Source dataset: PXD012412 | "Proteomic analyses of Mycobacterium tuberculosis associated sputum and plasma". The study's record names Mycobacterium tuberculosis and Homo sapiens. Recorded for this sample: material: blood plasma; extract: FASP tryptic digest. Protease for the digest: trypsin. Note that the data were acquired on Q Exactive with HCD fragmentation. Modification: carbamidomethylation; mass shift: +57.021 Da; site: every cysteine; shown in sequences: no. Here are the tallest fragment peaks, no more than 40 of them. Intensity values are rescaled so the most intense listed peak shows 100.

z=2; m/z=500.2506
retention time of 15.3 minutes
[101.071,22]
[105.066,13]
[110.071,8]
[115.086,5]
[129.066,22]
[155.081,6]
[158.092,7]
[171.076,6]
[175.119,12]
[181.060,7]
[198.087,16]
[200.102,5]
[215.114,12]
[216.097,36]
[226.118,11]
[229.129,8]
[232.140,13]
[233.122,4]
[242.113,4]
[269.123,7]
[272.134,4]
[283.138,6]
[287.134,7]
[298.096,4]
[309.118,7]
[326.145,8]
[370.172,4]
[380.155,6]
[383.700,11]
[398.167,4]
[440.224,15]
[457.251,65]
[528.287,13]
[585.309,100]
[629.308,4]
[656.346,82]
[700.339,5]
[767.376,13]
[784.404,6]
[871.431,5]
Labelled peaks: y1 +R 175.119, y2 +G 232.140, y4 +PQ 457.251, y5 +A 528.287, y6 +G 585.309, y7 +A 656.346, y8 +Q 784.404, y9 +S 871.431, b2 +GA 129.066, b3 +S 216.097, y1-NH3 158.092, y2-NH3 215.114, y4-NH3 440.224, y8-NH3 767.376, b3-H2O 198.087, b4-H2O 326.145, b5-NH3 398.167, a2 101.071, internal-QA 200.102, internal-PQ 226.118, internal-ASQ-H2O 269.123, internal-PQG 283.138, internal-ASQ 287.134
First choice: GASQAGAPQGR (0.99)
PTMs: none; Elemental formula: C39H66N16O15; Calculated mass: 998.4894 Da; Mass error: -2.7 ppm; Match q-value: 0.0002; Source protein: Gelsolin (GSN, P06396); Neutral mass: 998.487 Da